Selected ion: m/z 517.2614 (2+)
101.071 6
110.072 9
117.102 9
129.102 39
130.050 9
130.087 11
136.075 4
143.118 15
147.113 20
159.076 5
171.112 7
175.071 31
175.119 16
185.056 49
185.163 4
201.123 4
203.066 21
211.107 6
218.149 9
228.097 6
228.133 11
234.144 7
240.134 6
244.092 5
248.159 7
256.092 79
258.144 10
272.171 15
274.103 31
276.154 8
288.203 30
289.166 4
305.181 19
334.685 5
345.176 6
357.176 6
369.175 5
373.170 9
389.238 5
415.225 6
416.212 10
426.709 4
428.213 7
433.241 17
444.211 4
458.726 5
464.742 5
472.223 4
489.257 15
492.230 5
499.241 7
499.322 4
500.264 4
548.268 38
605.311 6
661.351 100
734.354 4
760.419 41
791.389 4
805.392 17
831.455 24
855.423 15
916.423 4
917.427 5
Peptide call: DSAVLDQSAK, 0.99
Elemental formula: C42H72N12O18
Error: -0.5 ppm
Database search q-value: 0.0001
Protein match: Rab11 family-interacting protein 5 (Rab11fip5, Q8R361)
Location: 579-588
Order not fixed by the main ion series: D1-S2
Peak identities: Imm-Q (101.07), y1-H2O (129.10), y1-NH3 (130.09), int. AV-CO (143.12), y1 (147.11), int. SA (159.08), int. AV (171.11), a2 (175.07), b2-H2O (185.06), y2-NH3 (201.12), b2 (203.07), y2 (218.15), int. SAV-H2O (240.13), int. DQ (244.09), b3-H2O (256.09), int. SAV (258.14), b3 (274.10), y3 (305.18), a4 (345.18), int. LDQ (357.18), b4 (373.17), y4-NH3 (416.21), y4 (433.24), int. LDQS (444.21), y5 (548.27), y6 (661.35), y7 (760.42), y8 (831.46)

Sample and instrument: Source species: Mus musculus. Sample details: genotype: wild type; material: bladder; extract: integral membrane fraction (carbonate-extracted); time: adult. The proteins had been digested by trypsin.